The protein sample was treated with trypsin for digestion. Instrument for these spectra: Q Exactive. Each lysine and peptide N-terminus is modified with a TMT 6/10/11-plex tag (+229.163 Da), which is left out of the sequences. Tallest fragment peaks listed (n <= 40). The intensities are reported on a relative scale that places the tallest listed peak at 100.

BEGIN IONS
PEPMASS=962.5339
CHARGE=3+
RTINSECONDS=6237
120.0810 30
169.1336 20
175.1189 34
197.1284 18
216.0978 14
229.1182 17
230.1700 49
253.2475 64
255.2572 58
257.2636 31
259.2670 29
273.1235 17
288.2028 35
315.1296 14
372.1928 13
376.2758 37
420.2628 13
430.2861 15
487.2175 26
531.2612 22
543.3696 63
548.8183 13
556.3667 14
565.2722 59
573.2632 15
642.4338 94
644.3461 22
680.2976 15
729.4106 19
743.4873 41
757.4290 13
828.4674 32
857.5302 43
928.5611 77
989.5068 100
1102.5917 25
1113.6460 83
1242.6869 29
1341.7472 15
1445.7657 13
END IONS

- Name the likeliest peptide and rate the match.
  LSLVTNAQGEVVETLLPVLDNFER 0.99

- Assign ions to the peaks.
  y1	175.12
y4	565.27
y5	680.30
y8	989.51
y9	1102.59
y12	1445.77
b2	430.29
b3	543.37
b4	642.43
b5	743.49
b6	857.53
b7	928.56
b9	1113.65
b10	1242.69
b11	1341.75
internal-PV-CO	169.13
internal-PV	197.13
internal-TN	216.10
internal-EV	229.12
internal-QGE	315.13
imm F	120.08
cleaved tag	230.17

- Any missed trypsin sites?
  No missed cleavages.